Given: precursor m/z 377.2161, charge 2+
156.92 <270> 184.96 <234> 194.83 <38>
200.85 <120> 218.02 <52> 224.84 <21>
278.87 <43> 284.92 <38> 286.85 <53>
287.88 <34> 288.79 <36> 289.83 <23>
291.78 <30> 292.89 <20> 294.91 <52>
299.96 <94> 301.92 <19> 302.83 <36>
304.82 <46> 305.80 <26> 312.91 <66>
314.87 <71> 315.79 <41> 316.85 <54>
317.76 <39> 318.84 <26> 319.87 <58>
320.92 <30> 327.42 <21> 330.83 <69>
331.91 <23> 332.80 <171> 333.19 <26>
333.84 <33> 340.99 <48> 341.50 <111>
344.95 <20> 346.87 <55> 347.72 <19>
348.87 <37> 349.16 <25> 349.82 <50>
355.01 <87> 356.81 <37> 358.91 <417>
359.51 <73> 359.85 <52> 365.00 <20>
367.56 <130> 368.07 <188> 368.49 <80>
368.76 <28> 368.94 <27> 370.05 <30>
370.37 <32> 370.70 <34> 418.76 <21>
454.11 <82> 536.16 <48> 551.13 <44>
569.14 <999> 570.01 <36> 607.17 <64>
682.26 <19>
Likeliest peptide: AIHDLGK 35%; else AEVLGHK 20%; else none of these 45%
More than one peptide fits the precursor and some of the fragments.
Fragment assignments (best match):
| m/z | ion |
|---|---|
| 569.14 | y5 |
| 341.50 | y6^2 |
| 184.96 | b2 |
| 607.17 | b6 |
| 299.96 | y3-NH3 |
| 551.13 | y5-H2O |
| 332.80 | y6-H2O^2 |
| 156.92 | a2 |
| 368.07 | parent-H2O^2 |
| 570.01 | y5 13C |

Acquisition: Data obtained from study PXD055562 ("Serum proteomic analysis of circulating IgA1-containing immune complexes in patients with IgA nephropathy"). Taxon: Homo sapiens. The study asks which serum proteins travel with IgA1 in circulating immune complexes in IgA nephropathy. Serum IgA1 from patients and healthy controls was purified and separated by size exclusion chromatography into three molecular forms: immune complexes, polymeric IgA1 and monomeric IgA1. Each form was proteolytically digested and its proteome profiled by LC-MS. Enzymatic digestion was performed using trypsin. The fragmentation method was CID, and the measurements were made on LTQ Orbitrap Velos. Low-resolution MS/MS; allow 0.5 m/z on fragment masses.